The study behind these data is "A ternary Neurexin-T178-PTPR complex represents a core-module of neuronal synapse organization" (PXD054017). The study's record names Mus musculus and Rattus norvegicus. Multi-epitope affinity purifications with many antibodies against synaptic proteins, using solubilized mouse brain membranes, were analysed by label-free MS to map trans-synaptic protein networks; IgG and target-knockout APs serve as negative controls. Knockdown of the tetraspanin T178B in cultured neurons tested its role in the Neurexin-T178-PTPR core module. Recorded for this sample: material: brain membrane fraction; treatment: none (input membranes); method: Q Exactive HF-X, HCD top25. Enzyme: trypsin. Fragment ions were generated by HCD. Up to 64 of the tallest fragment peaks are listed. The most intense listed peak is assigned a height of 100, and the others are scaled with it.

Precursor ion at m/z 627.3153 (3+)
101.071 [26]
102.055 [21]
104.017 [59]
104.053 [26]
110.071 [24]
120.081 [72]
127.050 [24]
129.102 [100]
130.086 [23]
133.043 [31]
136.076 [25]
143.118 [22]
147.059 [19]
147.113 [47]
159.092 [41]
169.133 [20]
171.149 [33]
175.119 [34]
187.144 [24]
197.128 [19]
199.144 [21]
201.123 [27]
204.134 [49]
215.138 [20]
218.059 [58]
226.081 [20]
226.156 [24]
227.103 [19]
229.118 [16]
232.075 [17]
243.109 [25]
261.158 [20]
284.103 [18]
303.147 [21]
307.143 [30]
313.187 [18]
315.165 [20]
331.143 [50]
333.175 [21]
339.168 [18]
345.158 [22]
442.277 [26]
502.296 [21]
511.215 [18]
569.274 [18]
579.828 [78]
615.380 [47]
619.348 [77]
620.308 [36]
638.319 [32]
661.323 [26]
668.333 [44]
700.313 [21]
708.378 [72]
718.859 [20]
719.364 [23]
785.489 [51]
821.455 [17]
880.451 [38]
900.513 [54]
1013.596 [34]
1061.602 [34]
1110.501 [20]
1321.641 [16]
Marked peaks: 102.055 (imm. E) | 120.081 (imm. F) | 129.102 (y(1)-H2O+) | 130.086 (y(1)-NH3+) | 133.043 (a(1)+) | 147.113 (y(1)+) | 204.134 (y(2)+) | 218.059 (b(2)+) | 303.147 (a(3)+) | 315.165 (y(3)-H2O+) | 331.143 (b(3)+) | 333.175 (y(3)+) | 620.308 (y(5)+) | 668.333 (y(11)++) | 718.859 (y(12)++) | 719.364 (y(12)++ 13C) | 880.451 (y(7)+)
Top candidate: C[Carbamidomethyl]GILTPKDDFLC[Propionamide]LEGK
Confidence: medium